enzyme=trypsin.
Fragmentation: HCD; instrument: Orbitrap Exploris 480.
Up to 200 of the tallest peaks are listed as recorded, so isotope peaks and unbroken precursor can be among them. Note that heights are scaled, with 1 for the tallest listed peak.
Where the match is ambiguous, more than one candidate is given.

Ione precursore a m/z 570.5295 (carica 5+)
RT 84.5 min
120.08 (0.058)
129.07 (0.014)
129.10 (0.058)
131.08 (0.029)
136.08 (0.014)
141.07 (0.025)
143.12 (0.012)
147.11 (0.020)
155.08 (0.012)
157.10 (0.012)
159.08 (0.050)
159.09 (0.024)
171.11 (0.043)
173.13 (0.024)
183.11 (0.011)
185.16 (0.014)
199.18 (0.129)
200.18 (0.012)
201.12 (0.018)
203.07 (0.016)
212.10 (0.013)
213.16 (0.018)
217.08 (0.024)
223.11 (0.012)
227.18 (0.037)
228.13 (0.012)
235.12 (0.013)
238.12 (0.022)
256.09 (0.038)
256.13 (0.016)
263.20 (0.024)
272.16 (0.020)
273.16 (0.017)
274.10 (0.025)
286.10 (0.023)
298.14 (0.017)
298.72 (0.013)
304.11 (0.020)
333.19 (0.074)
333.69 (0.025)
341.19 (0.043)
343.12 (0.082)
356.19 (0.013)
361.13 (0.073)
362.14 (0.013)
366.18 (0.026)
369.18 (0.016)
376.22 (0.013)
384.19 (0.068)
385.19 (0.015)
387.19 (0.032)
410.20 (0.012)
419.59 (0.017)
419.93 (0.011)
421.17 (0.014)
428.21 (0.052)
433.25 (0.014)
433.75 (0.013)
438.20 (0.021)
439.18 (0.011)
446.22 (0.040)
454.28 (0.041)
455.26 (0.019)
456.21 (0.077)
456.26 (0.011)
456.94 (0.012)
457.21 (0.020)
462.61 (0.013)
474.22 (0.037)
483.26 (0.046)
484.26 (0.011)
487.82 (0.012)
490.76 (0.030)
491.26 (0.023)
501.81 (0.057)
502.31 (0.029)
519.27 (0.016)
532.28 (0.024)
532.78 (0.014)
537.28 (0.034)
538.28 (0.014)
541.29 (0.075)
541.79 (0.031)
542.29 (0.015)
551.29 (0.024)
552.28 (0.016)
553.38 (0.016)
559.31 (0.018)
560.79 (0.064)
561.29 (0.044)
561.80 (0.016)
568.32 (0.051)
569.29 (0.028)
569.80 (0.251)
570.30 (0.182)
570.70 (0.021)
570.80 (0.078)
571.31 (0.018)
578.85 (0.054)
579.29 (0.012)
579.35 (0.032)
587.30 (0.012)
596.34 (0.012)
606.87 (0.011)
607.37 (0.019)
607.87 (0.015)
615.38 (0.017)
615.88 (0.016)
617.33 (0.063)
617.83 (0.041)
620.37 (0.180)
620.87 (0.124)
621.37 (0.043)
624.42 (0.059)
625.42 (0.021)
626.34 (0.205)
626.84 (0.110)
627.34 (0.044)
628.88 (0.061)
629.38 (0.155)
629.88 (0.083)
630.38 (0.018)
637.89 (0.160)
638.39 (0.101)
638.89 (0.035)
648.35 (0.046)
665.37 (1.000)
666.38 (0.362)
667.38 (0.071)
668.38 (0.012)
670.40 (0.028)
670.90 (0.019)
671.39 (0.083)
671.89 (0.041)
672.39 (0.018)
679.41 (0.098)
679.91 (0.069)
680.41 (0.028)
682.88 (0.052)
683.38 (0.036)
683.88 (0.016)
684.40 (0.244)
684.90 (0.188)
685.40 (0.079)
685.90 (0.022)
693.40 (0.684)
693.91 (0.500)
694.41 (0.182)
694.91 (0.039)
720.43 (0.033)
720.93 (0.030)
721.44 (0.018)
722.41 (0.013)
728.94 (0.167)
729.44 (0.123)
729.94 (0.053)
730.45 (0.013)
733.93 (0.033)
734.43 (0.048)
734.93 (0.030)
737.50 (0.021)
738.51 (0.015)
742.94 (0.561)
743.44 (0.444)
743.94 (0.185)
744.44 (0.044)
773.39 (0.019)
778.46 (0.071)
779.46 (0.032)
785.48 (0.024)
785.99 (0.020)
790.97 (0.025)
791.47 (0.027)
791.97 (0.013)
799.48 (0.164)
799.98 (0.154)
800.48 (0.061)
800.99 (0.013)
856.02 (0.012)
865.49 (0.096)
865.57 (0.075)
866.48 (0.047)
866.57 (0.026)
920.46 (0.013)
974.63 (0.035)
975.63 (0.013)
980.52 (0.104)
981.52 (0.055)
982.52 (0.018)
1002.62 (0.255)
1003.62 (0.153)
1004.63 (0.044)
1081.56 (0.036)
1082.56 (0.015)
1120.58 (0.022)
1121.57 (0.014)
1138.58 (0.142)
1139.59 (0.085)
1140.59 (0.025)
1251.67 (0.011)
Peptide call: LLRGLAIQHPGTQVLIGTDSIPNLH[Carbamidomethyl]K, 90%
Modifications: carbamidomethylation on H25; Calculated mass: 2847.6083 Da; Intensity explained: 78%; Bonds covered: 21 of 25; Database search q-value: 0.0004; Order taken from the database: R3-L5, P10-G11
Matched peaks:
y1-H2O 129.10
int(GT-CO) 131.08
int(GT-H2O) 141.07
int(GL-CO) 143.12
y1 147.11
int(PG) 155.08
int(GT) 159.08
int(GL) 171.11
int(SI-CO) 173.13
int(SI-H2O) 183.11
int(VL-CO) 185.16
a2 199.18
a2 iso1 200.18
int(SI) 201.12
int(DS) 203.07
int(PN) 212.10
int(VL) 213.16
int(TD) 217.08
b2 227.18
int(QV) 228.13
int(HP) 235.12
int(PGT-H2O) 238.12
int(GTD-H2O) 256.09
int(PGT) 256.13
int(IGT) 272.16
int(GTD) 274.10
int(TDS-H2O) 286.10
int(TDS) 304.11
y5++ 333.19
y5++ iso1 333.69
y2 341.19
int(GTDS) 361.13
int(GTDS) iso1 362.14
int(PGTQ) 384.19
int(PGTQ) iso1 385.19
int(IGTD) 387.19
y7++ 433.25
y7++ iso1 433.75
y3 454.28
b13+++ 462.61
int(PGTQV) 483.26
int(PGTQV) iso1 484.26
y8++ 490.76
y8++ iso1 491.26
b9++ 501.81
b9++ iso1 502.31
int(PNLH[Carbamidomethyl]) 519.27
y9-H2O++ 532.28
y9-H2O++ iso1 532.78
y9++ 541.29
y9++ iso1 541.79
y9++ iso2 542.29
b5 553.38
y10-H2O++ 560.79
y10-H2O++ iso1 561.29
y10-H2O++ iso2 561.80
y4 568.32
b11++ 578.85
b11++ iso1 579.35
int(PGTQVL) 596.34
y11-H2O++ 617.33
y11-H2O++ iso1 617.83
b12-H2O++ 620.37
b12-H2O++ iso1 620.87
b12-H2O++ iso2 621.37
b6 624.42
b6 iso1 625.42
y11++ 626.34
y11++ iso1 626.84
y11++ iso2 627.34
b12++ 629.38
b12++ iso1 629.88
b12++ iso2 630.38
y5-NH3 648.35
y5 665.37
y5 iso1 666.38
y5 iso2 667.38
y5 iso3 668.38
y12++ 682.88
y12++ iso1 683.38
y12++ iso2 683.88
b13-H2O++ 684.40
b13-H2O++ iso1 684.90
b13-H2O++ iso2 685.40
b13-H2O++ iso3 685.90
b13++ 693.40
b13++ iso1 693.91
b13++ iso2 694.41
b13++ iso3 694.91
b14-H2O++ 733.93
b14-NH3++ 734.43
b14-NH3++ iso1 734.93
b7 737.50
b7 iso1 738.51
b14++ 742.94
b14++ iso1 743.44
b14++ iso2 743.94
b14++ iso3 744.44
y6 778.46
y6 iso1 779.46
b15-NH3++ 790.97
b15-NH3++ iso1 791.47
b15-NH3++ iso2 791.97
b15++ 799.48
b15++ iso1 799.98
b15++ iso2 800.48
b15++ iso3 800.99
b16++ 856.02
y7 865.49
b8 865.57
y16-H2O++ 866.48
b8 iso1 866.57
a9 974.63
a9 iso1 975.63
y8 980.52
y8 iso1 981.52
y8 iso2 982.52
b9 1002.62
b9 iso1 1003.62
b9 iso2 1004.63
y9 1081.56
y9 iso1 1082.56
y10-H2O 1120.58
y10-H2O iso1 1121.57
y10 1138.58
y10 iso1 1139.59
y10 iso2 1140.59
y11 1251.67